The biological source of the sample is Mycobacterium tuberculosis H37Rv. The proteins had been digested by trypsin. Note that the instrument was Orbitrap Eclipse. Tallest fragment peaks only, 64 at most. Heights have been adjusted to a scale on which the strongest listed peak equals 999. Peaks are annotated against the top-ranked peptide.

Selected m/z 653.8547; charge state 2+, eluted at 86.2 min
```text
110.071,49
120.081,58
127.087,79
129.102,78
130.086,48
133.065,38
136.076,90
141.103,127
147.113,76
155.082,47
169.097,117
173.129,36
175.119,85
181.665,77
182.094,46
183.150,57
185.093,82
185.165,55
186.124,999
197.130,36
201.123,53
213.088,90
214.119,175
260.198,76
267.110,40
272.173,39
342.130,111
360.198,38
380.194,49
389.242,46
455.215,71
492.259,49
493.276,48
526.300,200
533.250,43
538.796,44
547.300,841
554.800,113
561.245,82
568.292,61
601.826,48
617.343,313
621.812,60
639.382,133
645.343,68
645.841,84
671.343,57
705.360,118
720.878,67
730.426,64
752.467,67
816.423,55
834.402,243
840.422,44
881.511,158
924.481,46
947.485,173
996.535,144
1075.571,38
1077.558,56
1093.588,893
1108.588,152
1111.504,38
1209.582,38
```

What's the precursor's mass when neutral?
1305.695 Da, the result of (m/z minus 1.00728) times 2.

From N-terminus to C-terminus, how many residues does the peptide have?
The peptide has 11 residues.

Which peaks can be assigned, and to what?
y1: 147.113
y2: 260.198
y3: 389.242
y4: 526.300
y5: 639.382
y6: 752.467
y7: 881.511
y8: 996.535
y9: 1093.588
y9++: 547.300
b2: 214.119
y1-H2O: 129.102
y1-NH3: 130.086
y9-H2O: 1075.571
a2: 186.124
precursor-NH3++: 645.343
int PD-CO: 185.093
int VP: 197.130
int PD: 213.088
int HE: 267.110
int PDE: 342.130
int LHE: 380.194
int PDEL: 455.215
int ELLH: 493.276
int PDELLH: 705.360
Imm-H: 110.071
precursor-NH3++ iso1: 645.841

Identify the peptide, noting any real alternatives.
NVPDELLHELK
Match probability: 0.99

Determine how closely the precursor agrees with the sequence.
The calculated value is m/z 653.8537, and the resulting error is +1.5 ppm.

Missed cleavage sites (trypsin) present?
Missed sites: 0.

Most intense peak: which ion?
m/z 186.124 represents a2, namely the first 2 residues (NV), charge 1+, minus CO.

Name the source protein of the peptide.
Putative antitoxin VapB12 (vapB12, P9WJ53), residues 9 to 19.